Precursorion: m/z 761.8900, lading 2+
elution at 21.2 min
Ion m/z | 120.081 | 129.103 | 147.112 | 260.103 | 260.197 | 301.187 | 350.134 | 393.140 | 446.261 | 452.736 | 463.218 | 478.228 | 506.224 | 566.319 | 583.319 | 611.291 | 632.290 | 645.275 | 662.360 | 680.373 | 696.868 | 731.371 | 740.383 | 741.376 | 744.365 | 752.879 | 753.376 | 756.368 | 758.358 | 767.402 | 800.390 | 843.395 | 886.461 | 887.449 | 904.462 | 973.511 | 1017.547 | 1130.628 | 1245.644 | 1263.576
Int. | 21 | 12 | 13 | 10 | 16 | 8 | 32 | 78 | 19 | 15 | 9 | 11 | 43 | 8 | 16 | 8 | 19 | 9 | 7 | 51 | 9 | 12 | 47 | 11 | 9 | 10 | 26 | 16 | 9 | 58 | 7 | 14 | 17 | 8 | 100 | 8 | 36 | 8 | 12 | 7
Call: [+43.0058]-SFDLIHSPHGELK (prob. 0.99)
Modifications: carbamylation on the N-terminus; Theoretical neutral mass: 1521.7576 Da; Precursor error: +5.2 ppm; Intensity explained: 74%; Bond coverage: 10 of 12; Protein match: WD repeat-containing protein 3 (WDR3, Q9UNX4); Position in protein: 367-379; Organism: Homo sapiens; Observed mass: 1521.765 Da
Ions assigned: 147.112 y1; 260.197 y2; 446.261 y4; 583.319 y5; 680.373 y6; 767.402 y7; 904.462 y8; 452.736 y8^2+; 1017.547 y9; 1130.628 y10; 696.868 y12^2+; 393.140 b3; 506.224 b4; 756.368 b6; 843.395 b7; 1263.576 b11; 632.290 b11^2+; 129.103 y1-H2O; 662.360 y6-H2O; 260.103 b2-H2O; 478.228 a4; 752.879 prec-H2O^2+; 753.376 prec-NH3^2+; 120.081 Imm-F

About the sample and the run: Material from Homo sapiens was analysed. Recorded for this sample: run type: fraction series; strain: HEK293; material: cells; fraction: 12. The proteins underwent trypsin digestion. Fragmented using HCD.